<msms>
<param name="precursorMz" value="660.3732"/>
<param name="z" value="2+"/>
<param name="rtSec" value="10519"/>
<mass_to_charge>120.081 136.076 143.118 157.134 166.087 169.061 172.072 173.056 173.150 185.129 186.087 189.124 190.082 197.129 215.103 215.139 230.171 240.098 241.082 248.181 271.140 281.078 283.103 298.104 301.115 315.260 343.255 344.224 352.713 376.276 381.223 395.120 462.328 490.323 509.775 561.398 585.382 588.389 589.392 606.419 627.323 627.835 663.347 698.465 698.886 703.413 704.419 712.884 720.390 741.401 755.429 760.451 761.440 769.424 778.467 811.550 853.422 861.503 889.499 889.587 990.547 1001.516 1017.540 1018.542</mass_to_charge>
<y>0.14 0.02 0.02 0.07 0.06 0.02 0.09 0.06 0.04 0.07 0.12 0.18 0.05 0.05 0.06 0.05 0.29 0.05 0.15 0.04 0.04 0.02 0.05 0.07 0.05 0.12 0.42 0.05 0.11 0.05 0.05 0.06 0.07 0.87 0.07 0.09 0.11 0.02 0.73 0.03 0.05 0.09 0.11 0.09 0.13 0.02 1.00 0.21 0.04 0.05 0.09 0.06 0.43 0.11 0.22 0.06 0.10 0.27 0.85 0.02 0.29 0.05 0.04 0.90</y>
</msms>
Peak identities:
  189.12 y2 +AV
  343.26 b1 +[+229.1629]-L
  490.32 b2 +F
  589.39 b3 +V
  704.42 b4 +D
  761.44 b5 +G
  889.50 b6 +Q
  1018.54 b7 +E
  1001.52 b7-NH3
  315.26 a1
  462.33 a2
  561.40 a3
  861.50 a6
  990.55 a7
  157.13 internal IA-CO
  173.06 internal DG
  185.13 internal IA
  186.09 internal GQ
  215.10 internal VD
  301.12 internal DGQ
  120.08 imm(F)
  230.17 whole tag
Best candidate: [+229.1629]-LFVDGQEIAV (0.99)
Modified residues: a TMT 6/10/11-plex tag on the N-terminus | Molecular formula: C58[13C]4H99N12[15N]O18 | Calculated monoisotopic mass: 1318.7336 Da | Precursor error: -1.3 ppm | Intensity explained: 71% | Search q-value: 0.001 | Organism: Homo sapiens | Neutral mass: 1318.732 Da | Specificity: one end was not made by the enzyme | Stretches of unproven order: A9-V10

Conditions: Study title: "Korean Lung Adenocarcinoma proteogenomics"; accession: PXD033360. The sample was taken from Homo sapiens. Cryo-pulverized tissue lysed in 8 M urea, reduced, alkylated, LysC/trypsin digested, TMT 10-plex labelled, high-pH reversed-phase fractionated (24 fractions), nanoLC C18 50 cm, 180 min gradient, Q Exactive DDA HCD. Sample conditions: material: lung tissue; clinical group: never-smoker lung adenocarcinoma without EGFR or ALK alteration; extract: tryptic peptides, high-pH reversed-phase fraction, global proteome; fraction: 17. The digest was prepared with trypsin. Tandem mass spectra were obtained on Q Exactive by means of HCD fragmentation.